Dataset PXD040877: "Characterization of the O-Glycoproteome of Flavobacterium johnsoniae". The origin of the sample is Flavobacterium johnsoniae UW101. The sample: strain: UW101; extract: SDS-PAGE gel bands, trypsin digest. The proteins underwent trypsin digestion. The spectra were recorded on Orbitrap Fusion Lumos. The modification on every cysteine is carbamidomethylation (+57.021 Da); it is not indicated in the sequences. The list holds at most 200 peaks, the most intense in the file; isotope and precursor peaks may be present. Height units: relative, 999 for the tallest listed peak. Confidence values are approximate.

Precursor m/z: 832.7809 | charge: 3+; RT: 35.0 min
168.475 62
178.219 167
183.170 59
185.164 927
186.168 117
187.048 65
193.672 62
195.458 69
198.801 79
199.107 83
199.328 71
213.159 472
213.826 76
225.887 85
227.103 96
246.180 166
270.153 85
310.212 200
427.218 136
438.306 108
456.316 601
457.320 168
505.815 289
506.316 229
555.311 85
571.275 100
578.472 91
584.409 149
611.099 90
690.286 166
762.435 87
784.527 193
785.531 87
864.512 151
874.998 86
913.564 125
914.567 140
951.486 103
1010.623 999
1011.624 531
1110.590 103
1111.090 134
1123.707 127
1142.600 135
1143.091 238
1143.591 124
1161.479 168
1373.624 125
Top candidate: VIADDGIAKNM[+15.9949]NDLPESIKPIVK [90%]
Mods: oxidation on M11; Chemical formula: C109H186N28O36S; Monoisotopic mass: 2495.3305 Da; Precursor mass error: -3.9 ppm; Matched intensity: 75%; Bond coverage: 9 of 22; Observed mass: 2495.321 Da
Interpreted peaks: 1010.623 y9; 185.164 a2; 456.316 y4; 1011.624 y9 isotope; 213.159 b2; 505.815 y9^2+; 506.316 y9^2+ isotope; 310.212 int. PIV; 784.527 y7; 457.320 y4 isotope; 246.180 y2; 584.409 y5; 914.567 y8 isotope; 427.218 int. LPES; 1142.600 y21^2+; 1111.090 y21-64^2+ isotope; 1123.707 y10; 1373.624 b13; 913.564 y8; 186.168 a2 isotope; 438.306 y4-18; 1110.590 y21-64^2+; 571.275 b6; 227.103 int. PE; 785.531 y7 isotope; 555.311 int. PESIK; 199.107 int. PE-28